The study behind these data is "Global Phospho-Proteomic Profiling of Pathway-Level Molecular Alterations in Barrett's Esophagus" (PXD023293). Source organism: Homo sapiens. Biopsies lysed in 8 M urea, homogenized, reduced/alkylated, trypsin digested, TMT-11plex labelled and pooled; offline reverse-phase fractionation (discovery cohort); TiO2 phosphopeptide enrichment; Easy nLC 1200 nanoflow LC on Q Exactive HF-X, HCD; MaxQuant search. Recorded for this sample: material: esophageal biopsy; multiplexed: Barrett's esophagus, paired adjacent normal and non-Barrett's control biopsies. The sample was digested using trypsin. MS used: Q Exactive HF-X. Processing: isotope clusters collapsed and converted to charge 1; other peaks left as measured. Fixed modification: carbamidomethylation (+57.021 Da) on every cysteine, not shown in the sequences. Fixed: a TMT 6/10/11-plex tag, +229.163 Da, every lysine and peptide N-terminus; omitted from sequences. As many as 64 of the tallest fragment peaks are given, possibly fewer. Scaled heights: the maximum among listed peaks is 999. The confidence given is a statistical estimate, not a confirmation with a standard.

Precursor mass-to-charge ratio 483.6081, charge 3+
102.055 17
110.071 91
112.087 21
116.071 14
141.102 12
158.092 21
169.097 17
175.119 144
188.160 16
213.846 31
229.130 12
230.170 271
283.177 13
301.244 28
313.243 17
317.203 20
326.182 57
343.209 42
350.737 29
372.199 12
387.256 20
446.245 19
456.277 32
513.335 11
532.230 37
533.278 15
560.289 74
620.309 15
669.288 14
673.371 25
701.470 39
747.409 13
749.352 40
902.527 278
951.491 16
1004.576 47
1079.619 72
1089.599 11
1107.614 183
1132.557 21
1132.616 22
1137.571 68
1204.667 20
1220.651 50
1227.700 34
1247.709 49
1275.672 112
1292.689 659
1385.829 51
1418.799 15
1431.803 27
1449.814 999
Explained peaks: 102.055 -> Imm-E | 112.087 -> Imm-R-NH3 | 158.092 -> y1-NH3 | 175.119 -> y1 | 229.130 -> y2-NH3 | 230.170 -> whole tag | 317.203 -> b1 | 326.182 -> y3-NH3 | 343.209 -> y3 | 350.737 -> y4²⁺ | 446.245 -> b2 | 533.278 -> b3 | 620.309 -> b4 | 749.352 -> b5 | 1132.616 -> y8
Call: SESSEKPAR
How sure: fairly confident, 90%
Modified residues: only the fixed ones; Matched intensity: 19%; Cleavages seen: 7 of 8; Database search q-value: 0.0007; Species: Homo sapiens